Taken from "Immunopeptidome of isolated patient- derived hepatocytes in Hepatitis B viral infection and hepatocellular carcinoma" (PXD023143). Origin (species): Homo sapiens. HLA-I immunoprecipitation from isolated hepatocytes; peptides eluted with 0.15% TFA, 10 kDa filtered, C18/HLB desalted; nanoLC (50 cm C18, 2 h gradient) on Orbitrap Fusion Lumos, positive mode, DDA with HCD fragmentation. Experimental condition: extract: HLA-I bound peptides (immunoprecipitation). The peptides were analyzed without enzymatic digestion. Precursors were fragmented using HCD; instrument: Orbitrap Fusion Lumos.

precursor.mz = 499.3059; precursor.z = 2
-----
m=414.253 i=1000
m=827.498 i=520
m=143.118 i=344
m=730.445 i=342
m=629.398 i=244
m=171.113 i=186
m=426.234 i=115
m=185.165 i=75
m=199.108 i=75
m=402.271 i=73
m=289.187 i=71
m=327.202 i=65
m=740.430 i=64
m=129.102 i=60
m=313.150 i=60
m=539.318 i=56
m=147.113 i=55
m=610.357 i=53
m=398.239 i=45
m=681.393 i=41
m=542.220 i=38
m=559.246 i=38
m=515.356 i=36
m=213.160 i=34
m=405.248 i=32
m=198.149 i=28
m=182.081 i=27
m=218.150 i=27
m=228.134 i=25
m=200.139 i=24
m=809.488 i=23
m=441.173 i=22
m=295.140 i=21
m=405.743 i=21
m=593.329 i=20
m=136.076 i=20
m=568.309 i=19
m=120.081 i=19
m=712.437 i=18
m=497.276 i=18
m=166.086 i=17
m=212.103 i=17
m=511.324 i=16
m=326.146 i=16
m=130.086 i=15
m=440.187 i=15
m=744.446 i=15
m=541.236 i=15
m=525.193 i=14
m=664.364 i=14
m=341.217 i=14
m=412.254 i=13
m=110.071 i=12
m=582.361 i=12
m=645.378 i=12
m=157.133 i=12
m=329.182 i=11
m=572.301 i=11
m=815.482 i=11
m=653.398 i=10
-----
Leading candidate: AVPTNIIAAK, confident, 99%
Formula: C45H80N12O13; Mass error: +0.5 ppm; Share of listed intensity explained: 82%; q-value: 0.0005; Source protein: V-type proton ATPase subunit H (ATP6V1H, Q9UI12); Position in protein: 13-22; Species: Homo sapiens; Neutral mass: 996.597 Da
Marked peaks:
| m/z | ion |
|---|---|
| 147.113 | y1 +K |
| 218.150 | y2 +A |
| 289.187 | y3 +A |
| 402.271 | y4 +I |
| 515.356 | y5 +I |
| 629.398 | y6 +N |
| 730.445 | y7 +T |
| 827.498 | y8 +P |
| 414.253 | y8++ |
| 171.113 | b2 +AV |
| 129.102 | y1-H2O |
| 130.086 | y1-NH3 |
| 200.139 | y2-H2O |
| 712.437 | y7-H2O |
| 809.488 | y8-H2O |
| 405.248 | y8-H2O++ |
| 405.743 | y8-NH3++ |
| 143.118 | a2 |
| 199.108 | int. PT |
| 228.134 | int. NI |
| 295.140 | int. PTN-H2O |
| 313.150 | int. PTN |
| 329.182 | int. TNI |
| 341.217 | int. NII |
| 412.254 | int. NIIA |
| 426.234 | int. PTNI |
| 539.318 | int. PTNII |
| 610.357 | int. PTNIIA |